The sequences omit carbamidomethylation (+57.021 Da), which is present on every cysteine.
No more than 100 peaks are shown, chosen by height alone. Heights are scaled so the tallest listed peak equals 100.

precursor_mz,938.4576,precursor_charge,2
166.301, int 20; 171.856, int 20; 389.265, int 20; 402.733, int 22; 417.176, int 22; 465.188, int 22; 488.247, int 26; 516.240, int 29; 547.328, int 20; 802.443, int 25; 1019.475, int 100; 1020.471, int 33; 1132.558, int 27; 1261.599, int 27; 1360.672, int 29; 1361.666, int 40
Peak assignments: 1019.475: y9; 1132.558: y10; 1261.599: y11; 1360.672: y12; 417.176: b4; 516.240: b5; 488.247: a5; 1020.471: y9 isotope; 1361.666: y12 isotope
Suggested sequence: STNNVVEISEDGQSLQR
Probability: 90%
Alternative assignments: none
Cleavages seen: 5 of 16
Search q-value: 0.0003
Protein match: Lupus La protein (TRIADDRAFT_54211, B3RRE9)
Neutral mass: 1874.901 Da
Residues whose order the peaks leave open: S1-N4, S9-R17

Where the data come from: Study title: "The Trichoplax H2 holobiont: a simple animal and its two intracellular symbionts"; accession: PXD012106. Species sampled: Trichoplax sp. H2. Experimental condition: material: whole animals. Proteolysis: trypsin. Acquired on Q Exactive with HCD.